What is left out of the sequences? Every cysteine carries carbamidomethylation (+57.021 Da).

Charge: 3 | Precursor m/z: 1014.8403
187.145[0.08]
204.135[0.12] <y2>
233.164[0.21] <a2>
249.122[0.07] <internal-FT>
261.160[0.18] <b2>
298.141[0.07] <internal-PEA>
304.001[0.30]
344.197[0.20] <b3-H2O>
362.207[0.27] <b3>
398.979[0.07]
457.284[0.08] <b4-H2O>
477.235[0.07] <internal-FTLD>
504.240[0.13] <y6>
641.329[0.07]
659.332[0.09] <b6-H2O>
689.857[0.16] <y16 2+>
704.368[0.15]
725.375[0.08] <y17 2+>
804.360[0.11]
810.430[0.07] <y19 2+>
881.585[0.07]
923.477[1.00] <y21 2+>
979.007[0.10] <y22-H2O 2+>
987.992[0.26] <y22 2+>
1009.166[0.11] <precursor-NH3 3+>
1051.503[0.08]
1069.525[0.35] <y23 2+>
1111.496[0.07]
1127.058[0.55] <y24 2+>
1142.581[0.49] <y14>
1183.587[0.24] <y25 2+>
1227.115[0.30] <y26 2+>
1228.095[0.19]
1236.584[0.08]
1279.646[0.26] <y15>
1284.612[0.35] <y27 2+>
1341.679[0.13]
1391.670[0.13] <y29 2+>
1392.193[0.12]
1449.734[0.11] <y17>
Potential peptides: {"LFTLDSLDYEPEAVAVHPGGGTVAVGGADGK": "99%"}
Modifications: none
Theoretical neutral mass: 3041.4982 Da
Intensity explained: 80%
Cleavages seen: 16 of 30
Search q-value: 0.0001
Species: Danio rerio
Residues the ladder does not order: L1-F2, P11-E12, A13-V14, P18-V25, G26-D29, G30-K31

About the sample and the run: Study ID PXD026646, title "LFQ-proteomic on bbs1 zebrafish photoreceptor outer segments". The sample was sourced from Danio rerio. The sample: material: photoreceptor outer segments (retina); genotype: bbs1 knockout; time: adult, 5 months; extract: sucrose gradient enriched outer segments. Cleaved with trypsin. These are HCD spectra acquired on Q Exactive HF.